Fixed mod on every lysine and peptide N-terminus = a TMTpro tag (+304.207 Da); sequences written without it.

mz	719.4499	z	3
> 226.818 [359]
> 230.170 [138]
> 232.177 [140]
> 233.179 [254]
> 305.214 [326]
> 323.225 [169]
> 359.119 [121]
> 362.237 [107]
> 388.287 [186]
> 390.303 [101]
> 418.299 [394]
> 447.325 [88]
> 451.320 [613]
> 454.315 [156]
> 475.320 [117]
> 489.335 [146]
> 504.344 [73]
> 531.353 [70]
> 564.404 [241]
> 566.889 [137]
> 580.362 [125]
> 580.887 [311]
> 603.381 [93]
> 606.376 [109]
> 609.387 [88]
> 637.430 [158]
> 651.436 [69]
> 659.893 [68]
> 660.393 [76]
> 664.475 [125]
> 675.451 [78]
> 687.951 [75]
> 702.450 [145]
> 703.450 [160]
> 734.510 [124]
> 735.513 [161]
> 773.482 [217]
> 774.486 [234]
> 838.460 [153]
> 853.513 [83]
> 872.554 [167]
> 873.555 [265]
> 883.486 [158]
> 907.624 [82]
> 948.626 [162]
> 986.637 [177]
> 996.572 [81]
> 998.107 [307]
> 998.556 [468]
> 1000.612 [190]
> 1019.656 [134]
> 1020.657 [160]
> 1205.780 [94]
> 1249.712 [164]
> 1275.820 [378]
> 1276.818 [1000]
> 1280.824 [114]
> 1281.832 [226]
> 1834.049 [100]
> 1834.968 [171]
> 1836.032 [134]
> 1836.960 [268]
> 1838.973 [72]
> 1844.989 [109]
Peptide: GIKPGVITAMQ[+0.9840]K (high)
Modifications: deamidation on Q11 | Chemical formula: C79[13C]21H173N17[15N]6O25S | Monoisotopic mass: 2155.3220 Da | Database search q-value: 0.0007 | Protein's organism: Bdellovibrio bacteriovorus | Observed mass: 2155.328 Da | Residues the ladder does not order: P4-G5, A9-M10
What each peak is: {"y1": 451.320, "cleaved tag": 305.214, "b6++": 580.887, "y9": 1249.712, "y5": 883.486, "b7++": 637.430, "b3++": 454.315, "y2": 580.362, "b2": 475.320, "b1": 362.237, "a2": 447.325, "b11++": 853.513, "b3": 907.624, "y6": 996.572, "b8++": 687.951, "b5++": 531.353}

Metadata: Digest: trypsin. The measurements were made on Orbitrap Fusion Lumos.